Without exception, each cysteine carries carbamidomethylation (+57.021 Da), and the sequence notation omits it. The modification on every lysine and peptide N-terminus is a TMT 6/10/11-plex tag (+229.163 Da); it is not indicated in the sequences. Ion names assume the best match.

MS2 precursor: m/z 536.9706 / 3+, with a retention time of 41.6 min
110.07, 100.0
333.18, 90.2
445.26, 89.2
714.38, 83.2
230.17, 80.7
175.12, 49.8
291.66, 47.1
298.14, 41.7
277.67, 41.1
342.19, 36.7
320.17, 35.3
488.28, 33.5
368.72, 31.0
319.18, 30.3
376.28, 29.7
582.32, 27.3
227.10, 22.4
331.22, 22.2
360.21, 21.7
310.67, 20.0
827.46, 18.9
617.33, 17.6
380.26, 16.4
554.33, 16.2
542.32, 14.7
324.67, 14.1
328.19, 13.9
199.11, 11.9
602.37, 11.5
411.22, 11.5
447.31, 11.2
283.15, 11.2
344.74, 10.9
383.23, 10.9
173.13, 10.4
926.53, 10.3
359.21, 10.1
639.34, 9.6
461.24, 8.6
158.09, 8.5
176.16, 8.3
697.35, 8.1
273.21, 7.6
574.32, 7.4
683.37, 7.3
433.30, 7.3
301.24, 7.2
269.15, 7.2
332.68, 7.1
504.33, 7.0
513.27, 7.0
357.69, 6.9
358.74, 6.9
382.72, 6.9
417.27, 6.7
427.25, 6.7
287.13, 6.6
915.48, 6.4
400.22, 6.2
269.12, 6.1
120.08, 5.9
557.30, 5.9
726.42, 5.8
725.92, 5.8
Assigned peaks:
y1 175.12
y4 488.28
y5 617.33
y6 714.38
y6++ 357.69
y7 827.46
y8 926.53
b1 331.22
b2 445.26
b3 582.32
b3++ 291.66
b4 683.37
b4++ 342.19
y1-NH3 158.09
y2-NH3 287.13
y3-NH3 400.22
y6-NH3 697.35
b2-H2O 427.25
b3-NH3++ 283.15
b4-H2O++ 333.18
b5-H2O++ 382.72
a2 417.27
a3 554.33
int. PE-CO 199.11
int. PE 227.10
int. PEA 298.14
int. LPEA 411.22
imm H 110.07
intact tag 230.17
Suggested sequence: TNHTVLPEALER - 99%
Modified residues: only the fixed ones; Molecular formula: C67[13C]4H118N19[15N]O22; Monoisotopic mass: 1607.8834 Da; Precursor mass error: +4.1 ppm; Bond coverage: 9 of 11; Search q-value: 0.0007; Cleavage: one end was not made by the enzyme; Order not fixed by the main ion series: A9-E11

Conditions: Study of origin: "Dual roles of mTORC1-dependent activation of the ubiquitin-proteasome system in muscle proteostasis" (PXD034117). The sample is from Mus musculus. Recorded for this sample: material: skeletal muscle. Peptides were produced with trypsin as the protease. The peptides were measured on Q Exactive HF.